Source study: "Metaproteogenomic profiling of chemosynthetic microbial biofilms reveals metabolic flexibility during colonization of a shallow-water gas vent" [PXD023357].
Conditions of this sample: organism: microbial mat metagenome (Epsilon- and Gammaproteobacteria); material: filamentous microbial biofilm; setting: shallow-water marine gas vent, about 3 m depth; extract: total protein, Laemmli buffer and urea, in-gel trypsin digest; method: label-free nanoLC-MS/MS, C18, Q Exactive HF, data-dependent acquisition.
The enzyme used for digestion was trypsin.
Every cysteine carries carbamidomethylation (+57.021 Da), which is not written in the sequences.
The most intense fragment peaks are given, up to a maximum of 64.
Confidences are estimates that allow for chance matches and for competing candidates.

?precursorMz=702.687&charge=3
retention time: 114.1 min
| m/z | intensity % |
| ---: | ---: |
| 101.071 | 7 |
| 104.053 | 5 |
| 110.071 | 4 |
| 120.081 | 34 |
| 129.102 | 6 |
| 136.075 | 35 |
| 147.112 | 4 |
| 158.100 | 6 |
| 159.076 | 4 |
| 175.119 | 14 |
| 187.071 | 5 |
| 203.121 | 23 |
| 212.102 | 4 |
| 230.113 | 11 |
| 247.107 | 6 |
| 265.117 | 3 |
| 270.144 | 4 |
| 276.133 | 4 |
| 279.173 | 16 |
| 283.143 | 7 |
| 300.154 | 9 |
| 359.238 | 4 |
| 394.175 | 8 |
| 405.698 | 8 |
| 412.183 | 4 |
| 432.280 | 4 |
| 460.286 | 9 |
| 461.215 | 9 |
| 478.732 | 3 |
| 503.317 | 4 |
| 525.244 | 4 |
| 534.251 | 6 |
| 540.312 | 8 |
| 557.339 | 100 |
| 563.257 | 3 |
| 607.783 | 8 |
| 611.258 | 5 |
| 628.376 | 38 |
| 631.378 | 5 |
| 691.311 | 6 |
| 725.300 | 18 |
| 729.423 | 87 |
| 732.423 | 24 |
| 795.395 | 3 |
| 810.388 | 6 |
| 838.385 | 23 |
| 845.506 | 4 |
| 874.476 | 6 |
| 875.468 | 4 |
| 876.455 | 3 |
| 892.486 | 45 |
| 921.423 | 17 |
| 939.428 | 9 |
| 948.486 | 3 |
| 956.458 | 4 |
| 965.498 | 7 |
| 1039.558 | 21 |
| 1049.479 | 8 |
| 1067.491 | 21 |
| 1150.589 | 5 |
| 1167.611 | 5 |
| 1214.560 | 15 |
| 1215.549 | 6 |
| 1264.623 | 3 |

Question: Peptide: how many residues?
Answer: The peptide has 18 residues.

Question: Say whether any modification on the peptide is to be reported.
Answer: No, none to report.

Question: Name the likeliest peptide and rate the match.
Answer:
1) MVQDHNITQFYTAPTAIR (prob. 99%)

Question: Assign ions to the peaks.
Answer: 101.07 [Q immonium] | 104.05 [M immonium] | 110.07 [H immonium] | 120.08 [F immonium] | 136.08 [Y immonium] | 175.12 [y(1)] | 203.12 [a(2)] | 212.10 [internal TQ-H2O] | 230.11 [internal TQ] | 247.11 [internal YT-H2O] | 265.12 [internal YT] | 270.14 [internal TAP] | 276.13 [internal QF] | 279.17 [y(5)++] | 359.24 [y(3)] | 394.18 [internal FYT-H2O] | 412.18 [internal FYT] | 460.29 [y(4)] | 461.22 [b(8)-H2O++] | 525.24 [b(9)-H2O++] | 534.25 [b(9)++] | 540.31 [y(5)-NH3] | 557.34 [y(5)] | 607.78 [b(10)++] | 611.26 [b(5)] | 628.38 [y(6)] | 725.30 [b(6)] | 729.42 [y(7)] | 810.39 [a(7)] | 838.39 [b(7)] | 874.48 [y(8)-H2O] | 892.49 [y(8)] | 921.42 [b(8)-H2O] | 939.43 [b(8)] | 1039.56 [y(9)] | 1049.48 [b(9)-H2O] | 1067.49 [b(9)] | 1150.59 [y(10)-NH3] | 1167.61 [y(10)] | 1214.56 [b(10)]

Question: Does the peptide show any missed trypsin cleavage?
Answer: None present.

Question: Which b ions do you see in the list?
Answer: b5, b6, b7, b8, b9 and b10.

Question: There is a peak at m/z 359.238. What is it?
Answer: The ion y(3) accounts for m/z 359.238: the last 3 residues (AIR), charge 1+.

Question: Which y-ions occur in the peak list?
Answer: y1, y3, y4, y5, y6, y7, y8, y9 and y10.